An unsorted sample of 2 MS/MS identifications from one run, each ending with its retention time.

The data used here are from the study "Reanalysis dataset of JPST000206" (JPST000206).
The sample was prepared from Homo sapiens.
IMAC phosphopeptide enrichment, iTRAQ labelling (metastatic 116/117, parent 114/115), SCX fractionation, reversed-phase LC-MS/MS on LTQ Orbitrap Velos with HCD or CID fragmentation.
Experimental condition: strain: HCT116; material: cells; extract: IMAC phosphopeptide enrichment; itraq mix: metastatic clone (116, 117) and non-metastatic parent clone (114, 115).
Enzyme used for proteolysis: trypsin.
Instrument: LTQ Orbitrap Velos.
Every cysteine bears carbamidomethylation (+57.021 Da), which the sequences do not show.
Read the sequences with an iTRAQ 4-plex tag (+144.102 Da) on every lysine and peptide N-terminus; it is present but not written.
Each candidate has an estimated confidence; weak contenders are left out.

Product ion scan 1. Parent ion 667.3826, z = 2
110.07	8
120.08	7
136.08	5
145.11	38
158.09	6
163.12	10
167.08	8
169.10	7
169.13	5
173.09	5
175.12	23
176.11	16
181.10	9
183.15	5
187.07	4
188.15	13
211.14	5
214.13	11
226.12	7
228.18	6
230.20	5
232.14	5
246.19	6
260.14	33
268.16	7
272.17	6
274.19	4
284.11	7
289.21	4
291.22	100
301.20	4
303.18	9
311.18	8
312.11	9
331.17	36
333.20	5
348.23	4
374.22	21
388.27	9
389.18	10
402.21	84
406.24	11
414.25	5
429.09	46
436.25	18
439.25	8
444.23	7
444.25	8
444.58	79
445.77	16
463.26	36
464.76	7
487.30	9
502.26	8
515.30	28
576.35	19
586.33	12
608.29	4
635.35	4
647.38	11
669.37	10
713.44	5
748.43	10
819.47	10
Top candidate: DAALATALGDK (confident)
What each peak is: [(145.11, "tag ion"), (173.09, "internal-AT"), (232.14, "a1"), (260.14, "b1"), (274.19, "y1-NH3"), (291.22, "y1"), (303.18, "a2"), (331.17, "b2"), (374.22, "a3"), (402.21, "b3"), (406.24, "y2"), (463.26, "y3"), (487.30, "a4"), (515.30, "b4"), (576.35, "y4"), (586.33, "b5"), (647.38, "y5"), (669.37, "b6-H2O"), (748.43, "y6"), (819.47, "y7")]
tR = 66.3 min

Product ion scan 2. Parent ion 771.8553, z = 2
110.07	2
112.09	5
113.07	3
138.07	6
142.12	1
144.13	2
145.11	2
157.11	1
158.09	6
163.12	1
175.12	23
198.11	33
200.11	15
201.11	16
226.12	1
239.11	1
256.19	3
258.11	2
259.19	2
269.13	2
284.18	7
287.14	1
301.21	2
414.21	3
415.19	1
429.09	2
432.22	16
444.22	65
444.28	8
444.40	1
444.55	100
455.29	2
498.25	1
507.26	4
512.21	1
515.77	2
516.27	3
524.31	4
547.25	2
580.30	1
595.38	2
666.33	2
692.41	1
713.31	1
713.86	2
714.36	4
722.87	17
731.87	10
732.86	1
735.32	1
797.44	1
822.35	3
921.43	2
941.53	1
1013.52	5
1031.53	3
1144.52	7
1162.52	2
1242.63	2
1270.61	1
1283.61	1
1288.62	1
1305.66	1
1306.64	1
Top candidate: RPGS(ph)VSSTDQER (confident)
What each peak is: [(112.09, "Imm-R-NH3"), (145.11, "tag ion"), (157.11, "y1-H2O"), (158.09, "y1-NH3"), (175.12, "y1"), (287.14, "y2-NH3"), (301.21, "b1"), (414.21, "y3-H2O"), (415.19, "y3-NH3"), (432.22, "y3"), (455.29, "b3"), (507.26, "b9-H3PO4^2"), (524.31, "b4-H3PO4"), (547.25, "y4"), (722.87, "precursor-H3PO4^2"), (735.32, "y6"), (797.44, "b7-H3PO4"), (822.35, "y7"), (921.43, "y8"), (1013.52, "b9-H3PO4"), (1144.52, "y11-H3PO4"), (1270.61, "b11-H3PO4")]
tR = 7.8 min